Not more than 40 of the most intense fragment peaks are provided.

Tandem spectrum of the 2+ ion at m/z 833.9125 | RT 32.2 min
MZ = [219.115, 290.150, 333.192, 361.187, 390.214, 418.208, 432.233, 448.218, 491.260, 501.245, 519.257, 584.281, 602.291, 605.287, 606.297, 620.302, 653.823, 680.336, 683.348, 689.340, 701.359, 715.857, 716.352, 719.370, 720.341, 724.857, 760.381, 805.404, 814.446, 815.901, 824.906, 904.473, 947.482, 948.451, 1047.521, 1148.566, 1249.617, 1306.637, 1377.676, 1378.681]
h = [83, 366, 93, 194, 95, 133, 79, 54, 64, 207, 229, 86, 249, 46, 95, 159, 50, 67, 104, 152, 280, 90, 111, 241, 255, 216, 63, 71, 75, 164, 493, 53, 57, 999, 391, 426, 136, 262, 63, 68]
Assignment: FAAAGTTVIDNSSAWR (high)
Calculated mass: 1665.8111 Da
Precursor error: -0.4 ppm
Protein match: Aspartate-semialdehyde dehydrogenase (asd, A0A444W2M9)
Location: 82-97
Precursor neutral mass: 1665.810 Da
Peak annotations: 432.233 (y3+) | 606.297 (y5+) | 720.341 (y6+) | 948.451 (y8+) | 1047.521 (y9+) | 1249.617 (y11+) | 653.823 (y12++) | 1377.676 (y13+) | 689.340 (y13++) | 724.857 (y14++) | 760.381 (y15++) | 219.115 (b2+) | 290.150 (b3+) | 361.187 (b4+) | 418.208 (b5+) | 519.257 (b6+) | 620.302 (b7+) | 719.370 (b8+) | 947.482 (b10+) | 1148.566 (b12+) | 1306.637 (b14+) | 680.336 (y13-H2O++) | 715.857 (y14-H2O++) | 716.352 (y14-NH3++) | 501.245 (b6-H2O+) | 602.291 (b7-H2O+) | 701.359 (b8-H2O+) | 814.446 (b9-H2O+) | 333.192 (a4+) | 390.214 (a5+) | 491.260 (a6+) | 824.906 (precursor-H2O++) | 1378.681 (y13+ isotope)

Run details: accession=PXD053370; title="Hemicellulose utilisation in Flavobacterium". Sampled organism(s): Flavobacterium sp. F52. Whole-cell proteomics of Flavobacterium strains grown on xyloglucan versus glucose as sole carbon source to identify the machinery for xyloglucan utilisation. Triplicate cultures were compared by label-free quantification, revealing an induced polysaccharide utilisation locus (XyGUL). Conditions of this sample: material: whole cells; medium: minimal A medium with glucose. The digesting enzyme was trypsin. Instrument for these spectra: Orbitrap Fusion.